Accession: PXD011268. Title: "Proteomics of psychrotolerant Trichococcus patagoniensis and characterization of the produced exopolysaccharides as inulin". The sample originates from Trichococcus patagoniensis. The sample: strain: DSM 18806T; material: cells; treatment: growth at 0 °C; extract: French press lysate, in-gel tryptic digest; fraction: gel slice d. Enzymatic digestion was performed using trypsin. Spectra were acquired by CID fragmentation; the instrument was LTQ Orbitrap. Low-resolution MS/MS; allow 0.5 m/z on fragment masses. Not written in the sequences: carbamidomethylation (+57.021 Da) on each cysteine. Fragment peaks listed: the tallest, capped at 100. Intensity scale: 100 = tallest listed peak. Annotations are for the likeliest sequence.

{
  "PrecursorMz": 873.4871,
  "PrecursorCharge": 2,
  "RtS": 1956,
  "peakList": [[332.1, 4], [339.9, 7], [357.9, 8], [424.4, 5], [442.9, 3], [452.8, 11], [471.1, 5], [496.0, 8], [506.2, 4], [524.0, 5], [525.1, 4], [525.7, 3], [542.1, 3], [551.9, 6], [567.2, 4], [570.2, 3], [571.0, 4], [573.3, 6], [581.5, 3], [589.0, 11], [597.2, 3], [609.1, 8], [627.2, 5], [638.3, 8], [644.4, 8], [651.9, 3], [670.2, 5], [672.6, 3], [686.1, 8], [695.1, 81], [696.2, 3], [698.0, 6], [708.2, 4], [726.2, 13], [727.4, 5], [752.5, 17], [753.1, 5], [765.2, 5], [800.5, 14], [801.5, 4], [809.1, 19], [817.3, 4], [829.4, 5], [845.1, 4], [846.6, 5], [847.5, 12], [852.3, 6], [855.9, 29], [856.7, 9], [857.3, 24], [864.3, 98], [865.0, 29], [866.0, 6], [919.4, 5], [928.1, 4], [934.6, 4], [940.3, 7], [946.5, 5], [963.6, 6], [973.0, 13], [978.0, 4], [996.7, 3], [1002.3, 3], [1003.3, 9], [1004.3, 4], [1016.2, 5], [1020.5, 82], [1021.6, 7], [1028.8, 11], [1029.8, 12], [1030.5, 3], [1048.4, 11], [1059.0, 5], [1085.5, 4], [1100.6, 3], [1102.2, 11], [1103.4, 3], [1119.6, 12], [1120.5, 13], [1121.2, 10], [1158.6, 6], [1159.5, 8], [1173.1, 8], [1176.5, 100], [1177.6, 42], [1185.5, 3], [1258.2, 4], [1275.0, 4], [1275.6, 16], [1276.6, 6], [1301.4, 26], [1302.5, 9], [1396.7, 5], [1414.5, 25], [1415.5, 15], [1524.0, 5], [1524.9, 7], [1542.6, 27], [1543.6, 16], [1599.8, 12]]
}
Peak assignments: {"332.1": "y_3", "339.9": "b_3-H2O", "471.1": "b_4", "542.1": "a_5", "570.2": "b_5", "573.3": "y_5", "589.0": "y_11(2+)", "609.1": "b_6-H2O", "638.3": "y_12(2+)", "644.4": "y_6", "695.1": "y_13(2+)", "708.2": "b_7-H2O", "726.2": "b_7", "727.4": "b_7+i", "752.5": "y_14(2+)", "765.2": "b_8-H2O", "800.5": "y_7 or b_15(2+)", "809.1": "y_15(2+)", "864.3": "p-H2O(2+)", "1003.3": "y_9-NH3", "1004.3": "y_9-NH3+i", "1020.5": "y_9", "1021.6": "y_9+i", "1085.5": "b_10-NH3", "1119.6": "y_10", "1159.5": "y_11-NH3", "1176.5": "y_11", "1177.6": "y_11+i", "1275.6": "y_12", "1276.6": "y_12+i", "1301.4": "b_12", "1302.5": "b_12+i", "1396.7": "b_13-H2O", "1414.5": "b_13", "1415.5": "b_13+i", "1542.6": "b_14", "1543.6": "b_14+i", "1599.8": "b_15"}
Top candidate: ELDLVGVGYRAQLQGK
Probability: 99%
Molecular formula: C77H128N22O24
Intensity explained: 64%
Protein: Large ribosomal subunit protein uL6 (rplF, A0A2T5IP81)
Protein positions: 86-101